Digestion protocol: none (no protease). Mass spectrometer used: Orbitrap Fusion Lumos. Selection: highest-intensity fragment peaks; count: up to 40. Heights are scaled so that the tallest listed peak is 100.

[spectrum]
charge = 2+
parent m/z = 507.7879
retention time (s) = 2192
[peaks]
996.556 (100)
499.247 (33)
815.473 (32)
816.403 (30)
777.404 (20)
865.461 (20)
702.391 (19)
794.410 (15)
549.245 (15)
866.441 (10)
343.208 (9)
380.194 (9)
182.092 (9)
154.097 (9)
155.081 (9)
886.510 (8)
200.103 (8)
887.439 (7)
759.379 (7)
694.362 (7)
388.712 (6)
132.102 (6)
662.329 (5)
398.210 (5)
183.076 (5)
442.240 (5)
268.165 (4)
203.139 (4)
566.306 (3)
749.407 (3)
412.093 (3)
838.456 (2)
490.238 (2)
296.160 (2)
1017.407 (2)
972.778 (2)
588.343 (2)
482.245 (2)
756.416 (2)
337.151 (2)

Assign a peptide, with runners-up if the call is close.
{"QAINRQTAL": 0.99}

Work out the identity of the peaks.
132.102,y1
182.092,b2-H2O
183.076,b2-NH3
200.103,b2
203.139,y2
296.160,b3-NH3
398.210,b7-NH3^2
442.240,b8^2
566.306,b5-NH3
588.343,y5
694.362,b6-NH3
702.391,y6
815.473,y7
865.461,b8-H2O
866.441,b8-NH3
886.510,y8

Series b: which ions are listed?
b2 and b8.

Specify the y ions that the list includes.
y1, y2, y5, y6, y7 and y8.

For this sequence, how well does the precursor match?
theoretical_mz=507.7882; error=-0.5 ppm.